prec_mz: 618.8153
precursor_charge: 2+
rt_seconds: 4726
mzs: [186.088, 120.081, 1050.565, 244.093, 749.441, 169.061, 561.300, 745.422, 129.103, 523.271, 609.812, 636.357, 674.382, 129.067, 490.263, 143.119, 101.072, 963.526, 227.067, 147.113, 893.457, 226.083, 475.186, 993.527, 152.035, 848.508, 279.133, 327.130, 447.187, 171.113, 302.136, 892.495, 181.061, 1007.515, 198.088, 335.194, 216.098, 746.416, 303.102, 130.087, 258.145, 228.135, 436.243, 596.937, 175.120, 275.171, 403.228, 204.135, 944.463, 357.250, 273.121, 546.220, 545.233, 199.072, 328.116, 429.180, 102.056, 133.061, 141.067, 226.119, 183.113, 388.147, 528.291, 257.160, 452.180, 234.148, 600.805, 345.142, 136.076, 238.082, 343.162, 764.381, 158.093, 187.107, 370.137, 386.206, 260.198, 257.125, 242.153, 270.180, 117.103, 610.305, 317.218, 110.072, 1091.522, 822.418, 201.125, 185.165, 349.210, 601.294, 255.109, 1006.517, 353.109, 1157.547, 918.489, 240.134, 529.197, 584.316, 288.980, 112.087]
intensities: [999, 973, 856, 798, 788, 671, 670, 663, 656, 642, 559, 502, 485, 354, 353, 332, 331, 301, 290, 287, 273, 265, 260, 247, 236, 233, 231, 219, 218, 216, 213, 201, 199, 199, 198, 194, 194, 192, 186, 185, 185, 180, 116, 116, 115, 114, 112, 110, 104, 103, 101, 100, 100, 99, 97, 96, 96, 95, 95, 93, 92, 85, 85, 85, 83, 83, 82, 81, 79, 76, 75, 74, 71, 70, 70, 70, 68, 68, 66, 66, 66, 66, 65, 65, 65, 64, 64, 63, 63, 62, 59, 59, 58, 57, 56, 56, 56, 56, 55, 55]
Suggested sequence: GQSDVLLSTTSK with an M+1 precursor
Estimated confidence: 90%
PTMs: none; Elemental formula: C51H90N14O21; Calculated mass: 1234.6405 Da; Source protein: Aftiphilin (AFTPH, Q6ULP2); Species: Homo sapiens
Explained peaks: {"b2+": 186.088, "y10+": 1050.565, "y7+": 749.441, "b2-NH3+": 169.061, "y1-H2O+": 129.103, "y5+": 523.271, "p-NH3++": 609.812, "y6+": 636.357, "imm Q": 101.072, "y9+": 963.526, "y1+": 147.113, "y8+": 848.508, "SDV internal": 302.136, "y3+": 335.194, "y1-NH3+": 130.087, "y4+": 436.243, "b3+": 273.121, "b4+": 388.147, "y2+": 234.148, "a2+": 158.093, "b4-H2O+": 370.137, "b3-H2O+": 255.109}
Probable co-eluting peptide: QDTFALASQQK, 2+, precursor 618.81. Ions: b2+ 244.093, y2+ 275.171, b3+ 345.142, y3+ 403.228, y4+ 490.263, y5+ 561.300, y6+ 674.382, y7+ 745.422, y8+ 892.495

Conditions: The biological source of the sample is Homo sapiens. Sample details: material: cell line; strain: IGROV1. Digestion: trypsin. Tandem mass spectra were obtained by HCD.